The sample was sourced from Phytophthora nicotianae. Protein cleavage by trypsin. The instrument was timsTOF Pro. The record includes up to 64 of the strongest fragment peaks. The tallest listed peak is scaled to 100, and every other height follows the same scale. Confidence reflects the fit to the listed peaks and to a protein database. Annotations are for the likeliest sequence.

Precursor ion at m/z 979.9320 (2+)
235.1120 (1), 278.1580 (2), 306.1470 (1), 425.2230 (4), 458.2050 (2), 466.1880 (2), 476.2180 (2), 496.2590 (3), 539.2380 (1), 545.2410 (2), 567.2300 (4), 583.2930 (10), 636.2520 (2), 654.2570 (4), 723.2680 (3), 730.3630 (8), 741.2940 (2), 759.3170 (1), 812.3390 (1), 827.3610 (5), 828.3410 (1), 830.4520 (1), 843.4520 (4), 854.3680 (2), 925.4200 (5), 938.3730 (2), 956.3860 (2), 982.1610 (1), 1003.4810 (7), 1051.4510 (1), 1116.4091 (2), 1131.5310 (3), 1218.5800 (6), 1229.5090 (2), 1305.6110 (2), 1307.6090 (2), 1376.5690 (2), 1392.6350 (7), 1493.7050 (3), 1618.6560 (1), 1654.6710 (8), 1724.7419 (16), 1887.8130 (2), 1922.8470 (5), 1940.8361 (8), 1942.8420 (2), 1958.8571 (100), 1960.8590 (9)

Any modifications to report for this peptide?
Yes, the peptide is modified: carbamidomethylation on C4 and carbamidomethylation on C10.

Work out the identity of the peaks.
278.1580 (y_2 +MK) | 425.2230 (y_3 +F) | 496.2590 (y_4 +A) | 583.2930 (y_5 +S) | 730.3630 (y_6 +F) | 843.4520 (y_7 +L) | 1003.4810 (y_8 +C[Carbamidomethyl]) | 1131.5310 (y_9 +Q) | 1218.5800 (y_10 +S) | 1305.6110 (y_11 +S) | 1392.6350 (y_12 +S) | 1493.7050 (y_13 +T) | 827.3610 (y_14++ +C[Carbamidomethyl]) | 1724.7419 (y_15 +A) | 1887.8130 (y_16 +Y) | 235.1120 (b_2 +AY) | 306.1470 (b_3 +A) | 567.2300 (b_5 +C[Carbamidomethyl]T) | 654.2570 (b_6 +S) | 741.2940 (b_7 +S) | 828.3410 (b_8 +S) | 956.3860 (b_9 +Q) | 1116.4091 (b_10 +C[Carbamidomethyl]) | 1229.5090 (b_11 +L) | 1376.5690 (b_12 +F) | 854.3680 (y_15-NH3++) | 636.2520 (b_6-H2O) | 723.2680 (b_7-H2O) | 938.3730 (b_9-H2O) | 1958.8571 (parent)

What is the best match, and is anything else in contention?
AYAC[Carbamidomethyl]TSSSQC[Carbamidomethyl]LFSAFMK
Probability: 0.99

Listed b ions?
b2, b3, b5, b6, b7, b8, b9, b10, b11 and b12.

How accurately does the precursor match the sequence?
Calculated m/z: 979.9259; error: +6.2 ppm.

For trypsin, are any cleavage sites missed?
It has none.

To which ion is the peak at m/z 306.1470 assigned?
The ion b_3 gives the peak at m/z 306.1470; it corresponds to the first 3 residues (AYA), charge 1+.